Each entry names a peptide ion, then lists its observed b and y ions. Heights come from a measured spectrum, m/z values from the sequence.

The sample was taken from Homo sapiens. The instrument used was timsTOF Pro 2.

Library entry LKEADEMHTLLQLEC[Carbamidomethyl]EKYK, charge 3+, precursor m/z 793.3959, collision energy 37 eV
310.18 <74> = y2
371.23 <65> = b3
438.27 <45> = y3
528.24 <72> = b9(2+)
549.27 <90> = y8(2+)
557.29 <50> = b5
584.79 <92> = b10(2+)
605.81 <79> = y9(2+)
641.33 <75> = b11(2+)
705.36 <58> = b12(2+)
727.34 <53> = y5
761.90 <81> = b13(2+)
817.38 <38> = b7
826.42 <69> = b14(2+)
846.93 <90> = y13(2+)
856.39 <62> = y6
911.45 <100> = y14(2+)
968.96 <52> = y15(2+)
969.47 <40> = y7
970.96 <16> = b16(2+)
1004.48 <46> = y16(2+)
1035.01 <52> = b17(2+)
1055.48 <65> = b9
1069.00 <54> = y17(2+)
1097.53 <55> = y8
1116.54 <54> = b18(2+)
1133.05 <55> = y18(2+)
1168.57 <14> = b10
1210.61 <24> = y9
1323.70 <33> = y10
1561.80 <17> = y12

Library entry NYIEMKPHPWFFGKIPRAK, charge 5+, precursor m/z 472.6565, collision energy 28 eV
471.30 <100> = y4
584.39 <43> = y5
673.89 <85> = y11(2+)
712.48 <66> = y6
742.42 <83> = y12(2+)
769.50 <80> = y7
916.57 <49> = y8
1063.64 <22> = y9

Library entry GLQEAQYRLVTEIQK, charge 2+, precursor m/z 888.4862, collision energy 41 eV
388.26 <91> = y3
499.25 <98> = b5
618.35 <77> = y5
717.41 <43> = y6
1149.66 <27> = y9
1158.63 <100> = b10
1259.67 <43> = b11
1388.72 <83> = b12
1501.80 <62> = b13
1629.86 <71> = b14

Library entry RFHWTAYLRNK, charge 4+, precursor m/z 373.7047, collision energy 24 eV
347.21 <55> = y5(2+)
364.68 <61> = b5(2+)
400.20 <51> = b6(2+)
417.26 <25> = y3
433.25 <51> = y7(2+)
441.24 <48> = b3
530.34 <45> = y4
693.40 <100> = y5
799.40 <30> = b6
865.49 <17> = y7

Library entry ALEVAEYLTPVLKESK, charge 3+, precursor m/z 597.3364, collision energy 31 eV
234.14 <27> = y2
314.17 <63> = b3
400.75 <20> = y7(2+)
413.24 <20> = b4
451.27 <24> = y8(2+)
484.28 <21> = b5
491.28 <49> = y4
507.81 <47> = y9(2+)
589.34 <61> = y10(2+)
604.37 <74> = y5
613.32 <26> = b6
653.87 <62> = y11(2+)
689.38 <100> = y12(2+)
703.43 <13> = y6
738.92 <78> = y13(2+)
776.38 <26> = b7
800.49 <99> = y7
803.44 <69> = y14(2+)
859.98 <33> = y15(2+)
889.47 <17> = b8
901.54 <83> = y8
990.51 <7> = b9
1014.62 <40> = y9
1177.68 <15> = y10
1306.73 <13> = y11
1377.76 <8> = y12

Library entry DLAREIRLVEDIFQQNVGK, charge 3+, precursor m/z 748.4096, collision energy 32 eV
303.20 <100> = y3
655.86 <100> = b11(2+)
712.40 <91> = b12(2+)
785.93 <88> = b13(2+)
829.96 <37> = y14(2+)
849.96 <81> = b14(2+)
971.01 <72> = b16(2+)

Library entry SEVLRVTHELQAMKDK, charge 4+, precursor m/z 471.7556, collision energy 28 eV
262.14 <100> = y2
390.23 <82> = y3
521.28 <63> = y4
526.28 <66> = b9(2+)
550.28 <59> = y9(2+)
582.82 <87> = b10(2+)
585.34 <26> = b5
592.31 <30> = y5
646.85 <73> = b11(2+)
720.37 <68> = y6
784.93 <70> = y13(2+)
785.45 <64> = b7
833.45 <61> = y7
834.47 <46> = y14(2+)
922.51 <37> = b8
962.50 <40> = y8

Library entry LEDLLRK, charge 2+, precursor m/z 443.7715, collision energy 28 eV
243.13 <12> = b2
303.21 <10> = y2
358.16 <10> = b3
416.30 <18> = y3
529.38 <50> = y4
644.41 <100> = y5
740.43 <10> = b6
773.45 <35> = y6

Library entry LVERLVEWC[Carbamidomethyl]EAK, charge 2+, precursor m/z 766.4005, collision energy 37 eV
347.19 <28> = y3
498.30 <47> = b4
507.22 <34> = y4
611.39 <41> = b5
693.30 <49> = y5
710.46 <100> = b6
822.35 <41> = y6
839.50 <67> = b7
921.41 <34> = y7
1025.58 <35> = b8
1034.50 <29> = y8
1185.61 <26> = b9
1314.65 <31> = b10
1319.64 <23> = y10
1385.69 <11> = b11

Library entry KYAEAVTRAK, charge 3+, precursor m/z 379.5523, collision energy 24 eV
363.20 <22> = b3
374.25 <37> = y3
382.20 <30> = b7(2+)
387.73 <10> = y7(2+)
423.25 <46> = y8(2+)
460.25 <65> = b8(2+)
475.30 <100> = y4
492.25 <20> = b4
495.77 <41> = b9(2+)
504.78 <9> = y9(2+)
563.28 <17> = b5
574.37 <44> = y5
645.40 <49> = y6
662.35 <26> = b6
774.45 <32> = y7
845.48 <8> = y8

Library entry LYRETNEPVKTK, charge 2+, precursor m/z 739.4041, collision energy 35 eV
376.26 <73> = y3
475.32 <65> = y4
562.30 <63> = b4
572.38 <100> = y5
701.42 <43> = y6
906.43 <50> = b7
1102.55 <63> = b9
1230.65 <32> = b10

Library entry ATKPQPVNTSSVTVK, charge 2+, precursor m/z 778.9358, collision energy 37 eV
398.24 <74> = b4
526.30 <41> = b5
620.36 <28> = y6
721.41 <80> = y7
722.42 <21> = b7
835.45 <56> = y8
1024.54 <46> = b10
1031.57 <100> = y10
1159.63 <24> = y11
1256.68 <61> = y12
1311.69 <59> = b13